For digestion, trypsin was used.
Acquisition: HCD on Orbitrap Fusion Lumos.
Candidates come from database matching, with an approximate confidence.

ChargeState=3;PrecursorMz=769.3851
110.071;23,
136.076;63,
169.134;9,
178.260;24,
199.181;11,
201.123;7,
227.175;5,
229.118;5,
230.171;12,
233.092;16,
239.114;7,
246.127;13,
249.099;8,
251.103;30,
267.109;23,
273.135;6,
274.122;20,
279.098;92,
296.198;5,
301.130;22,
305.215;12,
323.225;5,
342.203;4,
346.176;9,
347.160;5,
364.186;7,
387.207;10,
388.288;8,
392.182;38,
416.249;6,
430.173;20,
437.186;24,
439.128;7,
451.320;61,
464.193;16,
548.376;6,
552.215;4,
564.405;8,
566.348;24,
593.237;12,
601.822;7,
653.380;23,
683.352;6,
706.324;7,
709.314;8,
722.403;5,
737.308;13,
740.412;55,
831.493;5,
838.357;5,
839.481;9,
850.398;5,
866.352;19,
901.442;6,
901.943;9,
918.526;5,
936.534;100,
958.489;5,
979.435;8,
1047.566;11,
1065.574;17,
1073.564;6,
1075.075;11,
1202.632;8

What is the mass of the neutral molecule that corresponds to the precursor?
Subtract 1.00728 from the m/z and multiply the result by 3: 2305.133 Da.

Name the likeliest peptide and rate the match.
{"YDLLC[+57.0215]LYYHEPVSSDK[+304.2071]": "99%"}

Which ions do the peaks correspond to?
110.07 H immonium, 136.08 Y immonium, 199.18 int(LL-28), 201.12 int(DL-28), 227.18 int(LL), 229.12 int(DL), 239.11 int(HE-28), 246.13 int(LC[+57.0215]-28), 249.10 int(HE-18), 251.10 a2, 267.11 int(HE), 273.14 int(YH-28), 274.12 int(LC[+57.0215]), 279.10 b2, 301.13 int(YH), 305.22 intact tag, 342.20 int(DLL), 364.19 a3, 387.21 int(LLC[+57.0215]), 392.18 b3, 430.17 int(YHE), 437.19 int(C[+57.0215]LY), 451.32 y1, 464.19 int(YYH), 566.35 y2, 593.24 int(YYHE), 601.82 y8(2+), 653.38 y3, 683.35 y9(2+), 722.40 y4-18, 740.41 y4, 839.48 y5, 901.44 y12(2+), 901.94 y12(2+)+i, 918.53 y6-18, 936.53 y6, 1047.57 y7-18, 1065.57 y7, 1202.63 y8

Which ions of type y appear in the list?
y1, y2, y3, y4, y5, y6, y7, y8, y9 and y12.

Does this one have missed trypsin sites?
There are none.

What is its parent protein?
Calsequestrin-2 (Casq2, O09161), residues 49 to 64.